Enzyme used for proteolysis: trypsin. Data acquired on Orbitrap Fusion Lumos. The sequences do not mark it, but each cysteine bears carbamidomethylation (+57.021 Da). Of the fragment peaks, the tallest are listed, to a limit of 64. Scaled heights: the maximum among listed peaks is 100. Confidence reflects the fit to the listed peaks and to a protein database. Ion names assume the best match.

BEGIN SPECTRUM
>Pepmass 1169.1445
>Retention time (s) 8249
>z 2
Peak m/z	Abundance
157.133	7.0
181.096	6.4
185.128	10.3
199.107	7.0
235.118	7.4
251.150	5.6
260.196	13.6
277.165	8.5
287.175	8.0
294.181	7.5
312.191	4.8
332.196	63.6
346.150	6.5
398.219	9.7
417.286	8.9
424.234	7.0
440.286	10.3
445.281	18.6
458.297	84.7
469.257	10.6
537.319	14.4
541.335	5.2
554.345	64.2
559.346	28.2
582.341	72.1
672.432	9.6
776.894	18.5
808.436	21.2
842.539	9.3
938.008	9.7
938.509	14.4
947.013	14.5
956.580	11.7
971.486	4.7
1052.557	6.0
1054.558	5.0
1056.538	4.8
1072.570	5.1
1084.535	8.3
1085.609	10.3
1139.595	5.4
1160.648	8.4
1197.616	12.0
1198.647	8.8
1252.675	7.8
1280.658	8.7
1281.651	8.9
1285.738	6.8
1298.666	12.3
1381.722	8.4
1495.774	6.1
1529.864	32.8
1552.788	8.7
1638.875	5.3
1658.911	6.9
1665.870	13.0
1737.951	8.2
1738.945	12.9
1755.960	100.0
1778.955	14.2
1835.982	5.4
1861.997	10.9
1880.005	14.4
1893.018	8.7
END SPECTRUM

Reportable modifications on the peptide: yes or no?
No, none.

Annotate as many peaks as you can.
y2: 260.20
y4: 458.30
y5: 559.35
y6: 672.43
y8: 842.54
y9: 956.58
y12: 1285.74
y14: 1529.86
y15: 1658.91
y16: 1755.96
y17: 1893.02
y17^2+: 947.01
b2: 185.13
b3: 332.20
b4: 445.28
b5: 582.34
b7: 808.44
b9: 1052.56
b10: 1139.60
b11: 1252.68
b12: 1381.72
b13: 1495.77
b14: 1552.79
b14^2+: 776.89
b15: 1665.87
b16: 1778.96
b17: 1880.01
y4-H2O: 440.29
y5-H2O: 541.34
y16-H2O: 1737.95
y16-NH3: 1738.95
y17-H2O^2+: 938.01
y17-NH3^2+: 938.51
b17-H2O: 1862.00
a2: 157.13
a4: 417.29
a5: 554.35
parent-NH3^2+: 1160.65
TP-H2O internal: 181.10
TP internal: 199.11
HP internal: 235.12
LH internal: 251.15
LTP-H2O internal: 294.18
LTP internal: 312.19
FLH internal: 398.22

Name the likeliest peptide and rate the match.
AIFLHPEPFSIENGLLTPTLK (99%)

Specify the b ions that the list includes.
b2, b3, b4, b5, b7, b9, b10, b11, b12, b13, b14, b15, b16 and b17.

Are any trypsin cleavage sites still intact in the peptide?
None.